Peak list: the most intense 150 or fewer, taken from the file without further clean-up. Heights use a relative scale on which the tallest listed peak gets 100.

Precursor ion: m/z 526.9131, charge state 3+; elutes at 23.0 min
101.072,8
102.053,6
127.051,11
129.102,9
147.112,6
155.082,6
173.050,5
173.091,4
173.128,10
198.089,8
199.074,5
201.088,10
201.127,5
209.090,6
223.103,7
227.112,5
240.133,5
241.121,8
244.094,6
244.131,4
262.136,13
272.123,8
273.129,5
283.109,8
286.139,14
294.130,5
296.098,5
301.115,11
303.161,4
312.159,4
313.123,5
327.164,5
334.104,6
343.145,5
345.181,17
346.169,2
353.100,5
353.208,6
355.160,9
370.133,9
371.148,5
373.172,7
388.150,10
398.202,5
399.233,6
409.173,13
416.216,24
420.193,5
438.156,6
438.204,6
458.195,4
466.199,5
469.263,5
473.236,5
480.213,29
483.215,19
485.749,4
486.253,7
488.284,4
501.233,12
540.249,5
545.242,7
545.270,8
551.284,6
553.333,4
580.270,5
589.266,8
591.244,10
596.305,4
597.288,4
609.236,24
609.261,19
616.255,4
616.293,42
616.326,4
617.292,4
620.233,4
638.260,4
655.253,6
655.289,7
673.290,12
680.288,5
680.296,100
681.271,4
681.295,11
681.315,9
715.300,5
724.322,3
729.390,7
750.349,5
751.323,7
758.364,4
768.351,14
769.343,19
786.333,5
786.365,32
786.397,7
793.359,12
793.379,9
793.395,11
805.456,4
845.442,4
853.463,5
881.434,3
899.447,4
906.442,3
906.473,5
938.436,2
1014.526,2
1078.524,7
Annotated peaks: 147.112 = y_1 +K, 262.136 = y_2 +D, 409.173 = y_3 +M(ox), 480.213 = y_4 +A, 609.261 = y_5 +E, 680.288 = y_6 +A, 793.379 = y_7 +I, 906.473 = y_8 +L, 1078.524 = y_10 +GD, 596.305 = y_11²⁺ +I, 173.050 = b_2 +GD, 301.115 = b_3 +Q, 388.150 = b_4 +S, 501.233 = b_5 +I, 673.290 = b_7 +GD, 786.365 = b_8 +L, 899.447 = b_9 +I, 129.102 = y_1-H2O, 244.131 = y_2-H2O, 345.181 = y_3-CH4SO, 416.216 = y_4-CH4SO, 591.244 = y_5-H2O, 616.293 = y_6-CH4SO, 729.390 = y_7-CH4SO, 1014.526 = y_10-CH4SO, 283.109 = b_3-H2O, 370.133 = b_4-H2O, 483.215 = b_5-H2O, 540.249 = b_6-H2O, 655.253 = b_7-H2O, 768.351 = b_8-H2O, 769.343 = b_8-NH3, 881.434 = b_9-H2O, 473.236 = a_5, 758.364 = a_8, 272.123 = int. AEA, 286.139 = int. IGD, 334.104 = int. AM(ox)D, 373.172 = int. SIGD, 101.072 = imm. Q, 102.053 = imm. E, 617.292 = y_6-CH4SO isotope
Shortlist:
- GDQSIGDLIAEAM(ox)DK, probability 0.99
Modified residues: oxidation on M13
Formula: C64H107N17O27S
Matched intensity: 47%
Cleavages seen: 12 of 14

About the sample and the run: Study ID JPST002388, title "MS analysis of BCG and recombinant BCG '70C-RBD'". The study checks expression of a recombinant fusion protein (MPB70 C-terminal region with the SARS-CoV-2 spike receptor-binding domain) in Mycobacterium bovis BCG. Culture filtrate and cell lysate of parental BCG and recombinant BCG 70C-RBD were separated by SDS-PAGE, and bands near 40 and 60 kDa were analysed by LC-MS/MS. Conditions of this sample: organism: Mycobacterium bovis BCG; medium: Sauton medium; extract: SDS-PAGE gel band, in-gel trypsin digest. enzyme=trypsin. The instrument in this experiment was TripleTOF 5600.